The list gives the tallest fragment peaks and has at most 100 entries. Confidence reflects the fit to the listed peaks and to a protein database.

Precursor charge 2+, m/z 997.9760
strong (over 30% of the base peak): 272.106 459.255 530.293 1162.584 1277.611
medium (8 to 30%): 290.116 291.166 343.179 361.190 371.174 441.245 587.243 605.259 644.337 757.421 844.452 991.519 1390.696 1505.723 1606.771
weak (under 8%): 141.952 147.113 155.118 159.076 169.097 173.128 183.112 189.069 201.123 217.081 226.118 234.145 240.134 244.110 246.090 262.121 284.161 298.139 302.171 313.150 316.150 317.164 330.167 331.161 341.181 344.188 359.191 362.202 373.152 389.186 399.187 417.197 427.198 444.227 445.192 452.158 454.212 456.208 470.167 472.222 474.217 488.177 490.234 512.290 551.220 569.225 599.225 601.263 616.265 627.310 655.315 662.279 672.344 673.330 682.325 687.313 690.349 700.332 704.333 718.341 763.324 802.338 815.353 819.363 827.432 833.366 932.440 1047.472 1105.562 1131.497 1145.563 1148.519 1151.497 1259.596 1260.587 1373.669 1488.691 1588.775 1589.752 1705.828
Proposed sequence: MGTVTDIDGNFSLNAPAGSK [almost certain, 99%]
PTMs: none
Chemical formula: C84H135N23O31S
Matched intensity: 83%
Protein match: Putative RagA protein (PBR_0001, D8DXH1)
Location: 44-63
Protein's organism: Segatella baroniae
Precursor neutral mass: 1993.937 Da
Stretches of unproven order: M1-G2
Ions assigned: y1 at 147.113; internal GT at 159.076; internal AP at 169.097; internal TV-CO at 173.128; internal TV-H2O at 183.112; b2 at 189.069; internal TV at 201.123; internal TD at 217.081; internal PAG at 226.118; y2 at 234.145; internal APA at 240.134; a3 at 262.121; b3-H2O at 272.106; internal TVT-H2O at 284.161; b3 at 290.116; y3 at 291.166; internal VTD-H2O at 298.139; internal TVT at 302.171; internal PAGS at 313.150; internal VTD at 316.150; internal TDI at 330.167; internal GTVT at 359.191; a4 at 361.190; y4 at 362.202; b4-H2O at 371.174; b4 at 389.186; internal TVTD at 417.197; y5-H2O at 441.245; internal TDID at 445.192; y5 at 459.255; b5-H2O at 472.222; b5 at 490.234; y6 at 530.293; b6-H2O at 587.243; b6 at 605.259; y7-NH3 at 627.310; y7 at 644.337; a7 at 690.349; b7-H2O at 700.332; b7 at 718.341; y8 at 757.421; b8-H2O at 815.353; y9-NH3 at 827.432; b8 at 833.366; y9 at 844.452; y10 at 991.519; y11 at 1105.562; y12-NH3 at 1145.563; b11 at 1151.497; y12 at 1162.584; y13-H2O at 1259.596; y13-NH3 at 1260.587; y13 at 1277.611; y14-NH3 at 1373.669; y14 at 1390.696; y15-NH3 at 1488.691; y15 at 1505.723; y16-NH3 at 1589.752; y16 at 1606.771; y17 at 1705.828

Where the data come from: This one is from Segatella baroniae B14. Sample details: strain: B14; material: cells; medium: M2-B. Peptides were generated by digestion with trypsin. The instrument in this experiment was Q Exactive HF; ions were fragmented by HCD.